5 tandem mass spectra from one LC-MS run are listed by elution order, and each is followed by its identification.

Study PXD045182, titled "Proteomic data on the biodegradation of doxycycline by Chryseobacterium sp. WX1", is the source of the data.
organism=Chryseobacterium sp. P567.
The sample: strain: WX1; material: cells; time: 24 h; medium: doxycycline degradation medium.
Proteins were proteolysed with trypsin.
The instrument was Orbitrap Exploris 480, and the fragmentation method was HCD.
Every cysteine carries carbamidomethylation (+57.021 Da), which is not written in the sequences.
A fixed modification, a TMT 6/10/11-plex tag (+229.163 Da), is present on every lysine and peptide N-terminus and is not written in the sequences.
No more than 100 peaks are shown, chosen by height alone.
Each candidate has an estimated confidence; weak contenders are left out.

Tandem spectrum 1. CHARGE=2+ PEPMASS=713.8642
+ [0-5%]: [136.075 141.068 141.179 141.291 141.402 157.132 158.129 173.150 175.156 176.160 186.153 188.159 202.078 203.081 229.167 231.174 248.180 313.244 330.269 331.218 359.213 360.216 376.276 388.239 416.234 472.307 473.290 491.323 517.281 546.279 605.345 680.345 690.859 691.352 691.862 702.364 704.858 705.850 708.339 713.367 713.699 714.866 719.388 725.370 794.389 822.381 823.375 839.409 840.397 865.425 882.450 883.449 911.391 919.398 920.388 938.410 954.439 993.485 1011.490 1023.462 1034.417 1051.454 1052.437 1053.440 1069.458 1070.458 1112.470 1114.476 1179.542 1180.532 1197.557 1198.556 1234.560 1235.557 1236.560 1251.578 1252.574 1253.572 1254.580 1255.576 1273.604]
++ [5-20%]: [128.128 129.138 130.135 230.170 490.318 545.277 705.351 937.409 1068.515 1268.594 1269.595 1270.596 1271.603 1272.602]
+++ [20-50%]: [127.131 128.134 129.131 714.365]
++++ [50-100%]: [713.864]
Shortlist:
1) EGEYNDNK (prob. 99%)
Calculated mass: 1425.7142 Da | Intensity explained: 80%
Peak annotations: prec 2+ at 713.86, reporter at 128.13, reporter at 129.13, reporter at 127.13, prec 2+ isotope at 714.37, reporter at 128.13, reporter at 129.14, reporter at 130.14, tag ion at 230.17, y2 at 490.32, b6 at 937.41, b3 at 545.28, y7 at 1068.52, prec-NH3 2+ at 705.35, b1 at 359.21, y5 at 882.45, y1 at 376.28, prec-H2O 2+ at 704.86, a1 at 331.22, b5 at 822.38, y4 at 719.39, y3 at 605.35, b4 at 708.34, a3 at 517.28, b7 at 1051.45, b6 isotope at 938.41, b2 at 416.23, y2-NH3 at 473.29, a4 at 680.35, y5-NH3 at 865.43, prec-NH3 2+ isotope at 705.85, y2 isotope at 491.32, y6 at 1011.49, y4-NH3 at 702.36, y5 isotope at 883.45, tag ion isotope at 231.17, immonium Y at 136.08, a5 at 794.39, b6-H2O at 919.40, b3 isotope at 546.28, a2 at 388.24, a7 at 1023.46, prec 2+ 2nd isotope at 714.87, y2-H2O at 472.31, b6-NH3 at 920.39, y6-H2O at 993.49, b1 isotope at 360.22, b7-NH3 at 1034.42

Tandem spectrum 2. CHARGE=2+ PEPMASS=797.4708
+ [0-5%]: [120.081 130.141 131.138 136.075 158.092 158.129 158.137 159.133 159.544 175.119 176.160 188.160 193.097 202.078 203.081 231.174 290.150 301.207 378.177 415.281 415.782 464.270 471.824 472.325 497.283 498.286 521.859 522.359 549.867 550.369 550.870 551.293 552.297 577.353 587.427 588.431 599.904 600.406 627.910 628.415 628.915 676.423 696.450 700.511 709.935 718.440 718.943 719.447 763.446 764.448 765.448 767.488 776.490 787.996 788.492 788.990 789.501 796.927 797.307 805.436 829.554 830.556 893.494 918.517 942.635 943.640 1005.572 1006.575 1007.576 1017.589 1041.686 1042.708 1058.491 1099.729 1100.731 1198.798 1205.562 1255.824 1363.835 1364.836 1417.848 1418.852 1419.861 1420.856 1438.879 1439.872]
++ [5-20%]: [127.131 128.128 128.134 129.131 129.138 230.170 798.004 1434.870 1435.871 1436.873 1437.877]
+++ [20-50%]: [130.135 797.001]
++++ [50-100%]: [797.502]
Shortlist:
1) AYLVINNSNK (prob. 90%)
Calculated mass: 1592.9292 Da | Intensity explained: 26%
Peak annotations: reporter at 130.14, reporter at 129.14, reporter at 129.13, reporter at 128.13, reporter at 128.13, reporter at 127.13, tag ion at 230.17, reporter at 131.14, b3 at 577.35, b4 at 676.42, b2 at 464.27, immonium Y at 136.08, y6 at 918.52, reporter at 130.14, b1 at 301.21, b7 at 1017.59, y5 at 805.44, tag ion isotope at 231.17

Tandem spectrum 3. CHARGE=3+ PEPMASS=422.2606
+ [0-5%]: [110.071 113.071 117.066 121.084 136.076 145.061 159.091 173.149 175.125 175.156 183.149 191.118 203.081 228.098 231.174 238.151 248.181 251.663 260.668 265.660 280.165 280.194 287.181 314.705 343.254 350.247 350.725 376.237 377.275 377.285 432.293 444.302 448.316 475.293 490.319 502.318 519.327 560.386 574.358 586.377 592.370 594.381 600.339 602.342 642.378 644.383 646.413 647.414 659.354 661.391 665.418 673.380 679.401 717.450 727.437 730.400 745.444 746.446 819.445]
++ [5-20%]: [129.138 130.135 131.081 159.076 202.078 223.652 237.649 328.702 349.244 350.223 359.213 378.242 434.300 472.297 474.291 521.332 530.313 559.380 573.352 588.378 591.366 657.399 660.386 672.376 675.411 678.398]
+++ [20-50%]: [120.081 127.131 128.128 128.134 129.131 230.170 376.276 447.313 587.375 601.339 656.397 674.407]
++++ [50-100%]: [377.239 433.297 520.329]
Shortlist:
1) FPLSASGK (prob. 99%)
Calculated mass: 1263.7593 Da | Intensity explained: 79%
Peak annotations: b1 at 377.24, y2 at 433.30, y3 at 520.33, immonium F at 120.08, y1 at 376.28, reporter at 127.13, tag ion at 230.17, reporter at 128.13, b3 at 587.38, b4-H2O at 656.40, reporter at 128.13, b4 at 674.41, reporter at 129.13, reporter at 129.14, reporter at 130.14, b1 isotope at 378.24, y4 at 591.37, b2 at 474.29, internal-SA-CO at 131.08, a1 at 349.24, a3 at 559.38, y5 at 678.40, y3 isotope at 521.33, internal-SA at 159.08, y4-H2O at 573.35, b4-H2O isotope at 657.40, y2 isotope at 434.30, b3 isotope at 588.38, y5-H2O at 660.39, b4 isotope at 675.41, a4 at 646.41, y3 2+ at 260.67, y3-H2O at 502.32, b5 at 745.44, internal-SG at 145.06, a5 at 717.45, internal-SG-CO at 117.07, a3 isotope at 560.39, y5 isotope at 679.40, y4 isotope at 592.37, y4-H2O 2+ at 287.18, b5 isotope at 746.45, tag ion isotope at 231.17, b5-H2O at 727.44, b2 isotope at 475.29, y3-H2O 2+ at 251.66, a1 isotope at 350.25, y4-H2O isotope at 574.36, a4 isotope at 647.41, immonium F isotope at 121.08, y5-H2O isotope at 661.39

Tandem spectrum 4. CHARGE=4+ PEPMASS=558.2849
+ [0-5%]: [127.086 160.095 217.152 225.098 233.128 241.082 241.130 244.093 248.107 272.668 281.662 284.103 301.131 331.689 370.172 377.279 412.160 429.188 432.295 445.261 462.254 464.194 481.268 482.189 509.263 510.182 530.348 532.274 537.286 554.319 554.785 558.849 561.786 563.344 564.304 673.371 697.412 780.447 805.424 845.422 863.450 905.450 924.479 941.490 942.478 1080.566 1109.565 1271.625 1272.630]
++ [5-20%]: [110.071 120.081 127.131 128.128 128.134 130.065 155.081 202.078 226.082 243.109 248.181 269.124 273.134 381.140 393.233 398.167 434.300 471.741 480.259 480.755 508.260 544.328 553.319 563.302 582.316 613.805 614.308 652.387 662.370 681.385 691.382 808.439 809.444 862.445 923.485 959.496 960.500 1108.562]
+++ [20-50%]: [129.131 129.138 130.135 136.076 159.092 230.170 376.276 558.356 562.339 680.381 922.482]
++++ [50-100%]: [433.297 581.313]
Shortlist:
1) YSTVQNWYPGNEEGK (prob. 99%)
Calculated mass: 2229.1108 Da | Intensity explained: 79%
Peak annotations: y2 at 433.30, b3 at 581.31, immonium W at 159.09, b4 at 680.38, y3 at 562.34, reporter at 130.14, reporter at 129.13, reporter at 129.14, y1 at 376.28, b6 at 922.48, immonium Y at 136.08, tag ion at 230.17, reporter at 127.13, b3-H2O at 563.30, b5 at 808.44, reporter at 128.13, internal-PGN at 269.12, y2 isotope at 434.30, reporter at 128.13, b3 isotope at 582.32, y7 at 959.50, internal-PGNE at 398.17, b6 isotope at 923.49, b4 isotope at 681.39, internal-PG at 155.08, y3-H2O at 544.33, y6 at 862.45, b7 at 1108.56, y4 at 691.38, internal-QN at 243.11, a3 at 553.32, b5 isotope at 809.44, internal-NE-H2O at 226.08, b1 at 393.23, internal-NW-CO at 273.13, a4 at 652.39, y7-NH3 2+ at 471.74, y7 isotope at 960.50, b4-H2O at 662.37, b3-H2O isotope at 564.30, y4-H2O at 673.37, y3 isotope at 563.34, y3-H2O 2+ at 272.67, internal-NW at 301.13, immonium W isotope at 160.10, b8 at 1271.63, y1 isotope at 377.28, internal-NE at 244.09, b7 isotope at 1109.57, b2-H2O at 462.25, y8 2+ at 561.79, y7-NH3 at 942.48, b6-NH3 at 905.45, y2 2+ at 217.15, a7 at 1080.57, internal-QNW at 429.19, b8 isotope at 1272.63, internal-NWY at 464.19, y5 at 805.42, internal-PG-CO at 127.09, y6-NH3 at 845.42, y6 isotope at 863.45, a5 at 780.45, y7-H2O at 941.49, a3 isotope at 554.32

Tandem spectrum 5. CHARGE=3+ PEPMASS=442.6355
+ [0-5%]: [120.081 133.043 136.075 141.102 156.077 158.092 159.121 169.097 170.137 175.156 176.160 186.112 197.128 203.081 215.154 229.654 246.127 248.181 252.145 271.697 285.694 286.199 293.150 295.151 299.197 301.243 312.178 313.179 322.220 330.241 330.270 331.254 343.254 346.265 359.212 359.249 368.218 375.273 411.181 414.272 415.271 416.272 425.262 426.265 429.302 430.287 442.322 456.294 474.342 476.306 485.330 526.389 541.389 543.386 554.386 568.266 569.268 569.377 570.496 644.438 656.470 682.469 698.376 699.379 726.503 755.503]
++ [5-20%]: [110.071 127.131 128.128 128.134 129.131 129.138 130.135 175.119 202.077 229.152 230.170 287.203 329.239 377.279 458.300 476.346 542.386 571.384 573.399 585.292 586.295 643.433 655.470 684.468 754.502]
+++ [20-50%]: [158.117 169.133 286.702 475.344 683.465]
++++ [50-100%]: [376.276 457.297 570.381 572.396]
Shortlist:
1) VQLLAPVK (prob. 99%)
Calculated mass: 1324.8848 Da | Intensity explained: 82%
Peak annotations: b3 at 570.38, y3 at 572.40, b2 at 457.30, y1 at 376.28, y2 at 475.34, b4 at 683.47, y3 2+ at 286.70, internal-PV-CO at 169.13, a3 at 542.39, b3 isotope at 571.38, reporter at 130.14, reporter at 129.13, reporter at 129.14, y4 at 643.43, b1 at 329.24, tag ion at 230.17, reporter at 128.13, reporter at 128.13, b5 at 754.50, y3 isotope at 573.40, b2 isotope at 458.30, b4 isotope at 684.47, reporter at 127.13, a4 at 655.47, y1 isotope at 377.28, y2 isotope at 476.35, y3 2+ isotope at 287.20, internal-PV at 197.13, a1 at 301.24, internal-AP-CO at 141.10, a2 at 429.30, y4 isotope at 644.44, b5 isotope at 755.50, internal-AP at 169.10, a3 isotope at 543.39, a5 at 726.50, a4 isotope at 656.47, y4 2+ at 322.22, y1-NH3 at 359.25, b1 isotope at 330.24, internal-PV-CO isotope at 170.14, y3-H2O at 554.39